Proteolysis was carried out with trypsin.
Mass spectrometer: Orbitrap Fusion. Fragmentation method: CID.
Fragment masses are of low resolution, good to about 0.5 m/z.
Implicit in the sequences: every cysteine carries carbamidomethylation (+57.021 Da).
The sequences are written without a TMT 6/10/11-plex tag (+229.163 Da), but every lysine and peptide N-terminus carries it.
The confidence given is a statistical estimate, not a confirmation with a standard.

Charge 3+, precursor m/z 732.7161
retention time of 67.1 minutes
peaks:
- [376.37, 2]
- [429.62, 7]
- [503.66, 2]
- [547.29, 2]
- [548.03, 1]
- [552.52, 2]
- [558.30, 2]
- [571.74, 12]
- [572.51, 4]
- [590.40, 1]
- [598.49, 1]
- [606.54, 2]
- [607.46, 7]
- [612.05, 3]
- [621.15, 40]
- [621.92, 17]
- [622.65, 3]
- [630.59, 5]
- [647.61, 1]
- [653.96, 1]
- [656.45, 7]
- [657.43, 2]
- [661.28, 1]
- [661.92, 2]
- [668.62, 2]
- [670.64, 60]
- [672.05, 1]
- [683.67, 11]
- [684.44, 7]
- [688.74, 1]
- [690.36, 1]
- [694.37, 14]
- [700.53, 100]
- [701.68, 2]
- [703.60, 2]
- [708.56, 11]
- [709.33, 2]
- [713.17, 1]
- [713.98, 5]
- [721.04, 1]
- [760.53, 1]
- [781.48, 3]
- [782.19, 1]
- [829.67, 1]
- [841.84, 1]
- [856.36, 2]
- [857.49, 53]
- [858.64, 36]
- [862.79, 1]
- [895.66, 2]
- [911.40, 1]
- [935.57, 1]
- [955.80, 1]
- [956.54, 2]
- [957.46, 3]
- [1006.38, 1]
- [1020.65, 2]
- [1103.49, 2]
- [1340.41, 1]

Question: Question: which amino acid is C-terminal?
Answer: That is lysine (K).

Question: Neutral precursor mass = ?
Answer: 2195.126 Da, where the mass equals 3 times (m/z − 1.00728).

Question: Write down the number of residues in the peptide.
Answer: 17 residues.

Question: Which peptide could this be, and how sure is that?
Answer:
  VGS[Phospho]LDNAHHVPGGGNVK - very strong

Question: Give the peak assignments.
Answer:
376.37,y(1)
429.62,y(7)++
547.29,y(9)++
552.52,b(8)++
571.74,b(9)-H3PO4++ or y(15)-H3PO4+++
612.05,b(9)-H2O++
621.15,b(9)++
670.64,b(10)++
683.67,b(5)-H3PO4
700.53,precursor-H3PO4+++
708.56,y(12)++
781.48,b(5)
857.49,y(7)
858.64,y(7) isotope
1103.49,b(8)

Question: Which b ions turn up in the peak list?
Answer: b5, b8, b9 and b10.

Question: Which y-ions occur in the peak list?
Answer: y1, y7, y9 and y12.